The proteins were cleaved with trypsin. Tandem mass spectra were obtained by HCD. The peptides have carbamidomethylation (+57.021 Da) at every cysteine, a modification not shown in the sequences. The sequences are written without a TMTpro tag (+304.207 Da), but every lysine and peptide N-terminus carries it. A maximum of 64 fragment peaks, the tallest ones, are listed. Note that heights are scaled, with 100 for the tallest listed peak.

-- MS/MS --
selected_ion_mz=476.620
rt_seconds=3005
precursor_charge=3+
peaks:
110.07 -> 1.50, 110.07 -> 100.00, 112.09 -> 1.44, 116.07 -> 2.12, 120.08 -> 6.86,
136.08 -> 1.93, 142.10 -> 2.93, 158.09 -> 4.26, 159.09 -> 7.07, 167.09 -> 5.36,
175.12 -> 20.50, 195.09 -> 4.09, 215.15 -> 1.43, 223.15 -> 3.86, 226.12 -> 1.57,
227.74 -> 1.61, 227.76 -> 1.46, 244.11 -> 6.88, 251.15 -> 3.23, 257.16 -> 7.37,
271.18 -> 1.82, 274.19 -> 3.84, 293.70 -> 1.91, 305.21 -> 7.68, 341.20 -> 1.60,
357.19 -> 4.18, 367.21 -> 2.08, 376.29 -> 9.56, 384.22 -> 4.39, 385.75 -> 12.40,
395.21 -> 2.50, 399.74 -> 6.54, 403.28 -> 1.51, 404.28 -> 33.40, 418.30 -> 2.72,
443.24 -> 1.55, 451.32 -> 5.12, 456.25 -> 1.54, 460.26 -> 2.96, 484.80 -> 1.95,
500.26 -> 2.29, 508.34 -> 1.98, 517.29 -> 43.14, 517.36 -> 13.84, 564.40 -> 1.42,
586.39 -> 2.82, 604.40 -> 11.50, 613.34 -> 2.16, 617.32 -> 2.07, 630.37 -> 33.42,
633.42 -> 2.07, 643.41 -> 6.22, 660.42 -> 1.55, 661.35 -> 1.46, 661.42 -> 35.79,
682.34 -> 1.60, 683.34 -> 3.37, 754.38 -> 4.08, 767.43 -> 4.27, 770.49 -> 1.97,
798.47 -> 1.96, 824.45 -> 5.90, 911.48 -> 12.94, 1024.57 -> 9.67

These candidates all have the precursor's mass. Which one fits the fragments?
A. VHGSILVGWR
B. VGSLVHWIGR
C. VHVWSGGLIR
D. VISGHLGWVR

Option D, VISGHLGWVR.

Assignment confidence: firm
Assigned peaks:
m/z 175.12: y1
m/z 274.19: y2
m/z 460.26: y3
m/z 517.29: y4
m/z 630.37: y5
m/z 767.43: y6
m/z 384.22: y6²⁺
m/z 824.45: y7
m/z 911.48: y8
m/z 456.25: y8²⁺
m/z 1024.57: y9
m/z 404.28: b1
m/z 517.36: b2
m/z 604.40: b3
m/z 661.42: b4
m/z 798.47: b5
m/z 399.74: b5²⁺
m/z 484.80: b7²⁺
m/z 158.09: y1-NH3
m/z 257.16: y2-NH3
m/z 443.24: y3-NH3
m/z 500.26: y4-NH3
m/z 613.34: y5-NH3
m/z 586.39: b3-H2O
m/z 643.41: b4-H2O
m/z 376.29: a1
m/z 633.42: a4
m/z 770.49: a5
m/z 167.09: internal-GH-CO
m/z 195.09: internal-GH
m/z 223.15: internal-HL-CO
m/z 244.11: internal-GW
m/z 251.15: internal-HL
m/z 357.19: internal-LGW
m/z 395.21: internal-ISGH
m/z 110.07: imm. H
m/z 112.09: imm. R-NH3
m/z 159.09: imm. W
m/z 305.21: intact tag